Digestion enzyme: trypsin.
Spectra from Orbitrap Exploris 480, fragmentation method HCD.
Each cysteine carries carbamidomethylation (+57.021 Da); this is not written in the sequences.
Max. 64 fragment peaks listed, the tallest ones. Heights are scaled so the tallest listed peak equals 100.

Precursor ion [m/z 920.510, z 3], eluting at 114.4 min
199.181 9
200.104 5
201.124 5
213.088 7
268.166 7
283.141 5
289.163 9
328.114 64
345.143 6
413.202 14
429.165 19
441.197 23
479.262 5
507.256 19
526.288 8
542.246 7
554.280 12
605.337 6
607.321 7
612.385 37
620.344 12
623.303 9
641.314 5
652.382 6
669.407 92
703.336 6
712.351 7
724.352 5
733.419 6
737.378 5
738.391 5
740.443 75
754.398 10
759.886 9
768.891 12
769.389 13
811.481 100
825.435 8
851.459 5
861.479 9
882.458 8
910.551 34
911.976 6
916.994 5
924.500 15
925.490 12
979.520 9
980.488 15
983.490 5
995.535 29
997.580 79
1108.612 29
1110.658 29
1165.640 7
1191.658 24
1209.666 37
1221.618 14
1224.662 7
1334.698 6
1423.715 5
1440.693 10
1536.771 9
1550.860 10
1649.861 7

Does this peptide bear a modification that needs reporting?
The answer is no.

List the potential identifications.
- LLDQHFGLALTPDDLLSVAAGPLLNR | firm

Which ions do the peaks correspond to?
289.163 [y2 +NR], 612.385 [y5 +PLL], 669.407 [y6 +G], 740.443 [y7 +A], 811.481 [y8 +A], 910.551 [y9 +V], 997.580 [y10 +S], 1110.658 [y11 +L], 1550.860 [y15], 607.321 [b5], 754.398 [b6 +F], 924.500 [b8 +GL], 995.535 [b9 +A], 1108.612 [b10 +L], 1209.666 [b11 +T], 605.337 [b11 2+], 1536.771 [b14 +PDD], 768.891 [b14 2+], 1649.861 [b15 +L], 825.435 [b15 2+], 925.490 [b17 2+ +LS], 652.382 [y6-NH3], 1191.658 [b11-H2O], 759.886 [b14-H2O 2+], 199.181 [a2], 200.104 [internal AAG], 201.124 [internal LS], 213.088 [internal PD], 268.166 [internal GPL], 328.114 [internal PDD], 429.165 [internal TPDD], 441.197 [internal PDDL], 554.280 [internal PDDLL], 641.314 [internal PDDLLS], 769.389 [b14 2+ isotope]

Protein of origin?
Heat shock protein 22.6 (Hsp22.6, B9VTS8), residues 19 to 44; it is shared, with other genes numbering 1.

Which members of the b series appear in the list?
b5, b6, b8, b9, b10, b11, b14, b15 and b17.